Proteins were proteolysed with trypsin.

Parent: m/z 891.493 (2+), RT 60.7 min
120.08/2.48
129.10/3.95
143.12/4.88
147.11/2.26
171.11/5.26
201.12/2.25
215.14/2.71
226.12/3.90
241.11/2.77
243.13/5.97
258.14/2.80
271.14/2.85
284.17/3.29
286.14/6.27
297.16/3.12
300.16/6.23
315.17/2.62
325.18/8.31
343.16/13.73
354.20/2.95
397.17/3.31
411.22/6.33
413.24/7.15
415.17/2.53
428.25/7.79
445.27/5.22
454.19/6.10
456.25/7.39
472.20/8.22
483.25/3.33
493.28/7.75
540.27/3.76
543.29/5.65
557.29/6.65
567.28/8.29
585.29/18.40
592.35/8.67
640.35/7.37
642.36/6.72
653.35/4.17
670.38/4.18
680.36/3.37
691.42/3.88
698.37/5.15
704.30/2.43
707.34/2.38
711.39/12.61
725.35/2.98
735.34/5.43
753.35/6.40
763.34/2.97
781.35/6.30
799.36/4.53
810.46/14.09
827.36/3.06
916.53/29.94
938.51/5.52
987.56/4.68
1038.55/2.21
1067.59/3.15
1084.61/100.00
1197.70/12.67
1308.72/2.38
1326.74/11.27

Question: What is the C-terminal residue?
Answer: Lysine, K.

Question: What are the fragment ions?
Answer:
y4 445.27
y5 +F 592.35
y6 +V 691.42
y8 +PQ 916.53
y9 +A 987.56
y10 +P 1084.61
y11 +I 1197.70
y12 +E 1326.74
b3 +GDL 286.14
b4 +G 343.16
b5 +I 456.25
b6 +E 585.29
b7 +I 698.37
y4-NH3 428.25
y10-NH3 1067.59
b6-H2O 567.28
b7-H2O 680.36
a4 315.17
a6 557.29
a7 670.38
internal LG 171.11
internal IE-CO 215.14
internal PQ 226.12
internal IE 243.13
internal GIE 300.16
internal EIPA 411.22
internal PAPQV 493.28
internal PQVFA 543.29
internal PAPQVF 640.35
internal PQVFAV 642.36
imm(F) 120.08

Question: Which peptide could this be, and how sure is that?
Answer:
1. GDLGIEIPAPQVFAVQK (99%)